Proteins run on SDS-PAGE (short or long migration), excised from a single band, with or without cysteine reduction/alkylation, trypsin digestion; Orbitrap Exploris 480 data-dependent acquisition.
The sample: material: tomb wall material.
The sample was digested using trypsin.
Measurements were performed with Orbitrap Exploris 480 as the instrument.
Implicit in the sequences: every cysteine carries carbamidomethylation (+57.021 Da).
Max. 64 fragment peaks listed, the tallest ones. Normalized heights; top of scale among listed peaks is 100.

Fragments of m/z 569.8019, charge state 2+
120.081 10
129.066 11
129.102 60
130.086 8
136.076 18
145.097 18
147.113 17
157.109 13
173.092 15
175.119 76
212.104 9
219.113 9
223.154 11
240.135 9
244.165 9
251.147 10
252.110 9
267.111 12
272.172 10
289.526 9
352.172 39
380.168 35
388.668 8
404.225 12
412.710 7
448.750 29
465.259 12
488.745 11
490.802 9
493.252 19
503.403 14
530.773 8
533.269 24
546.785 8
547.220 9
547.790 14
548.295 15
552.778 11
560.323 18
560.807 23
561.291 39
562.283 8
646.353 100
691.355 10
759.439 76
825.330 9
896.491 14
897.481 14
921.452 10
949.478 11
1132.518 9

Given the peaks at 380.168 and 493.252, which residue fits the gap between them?
Observed difference: 113.084. Matching residue: leucine or isoleucine (L/I). Residue mass: 113.084.

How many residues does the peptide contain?
The peptide is 9 residues long.

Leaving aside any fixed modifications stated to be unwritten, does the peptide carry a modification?
None to report.

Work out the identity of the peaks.
y1-H2O at 129.102, y1-NH3 at 130.086, y1 at 147.113, int HL-CO at 223.154, int HL at 251.147, int NH at 252.110, a3 at 352.172, b3 at 380.168, y7 2+ at 448.750, a4 at 465.259, b4 at 493.252, y4 at 533.269, prec-H2O 2+ at 560.807, prec-NH3 2+ at 561.291, y5 at 646.353, y6 at 759.439, y7 at 896.491

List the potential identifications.
QNHLLAEWK
Confidence: fairly confident, 95%

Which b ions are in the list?
b3 and b4.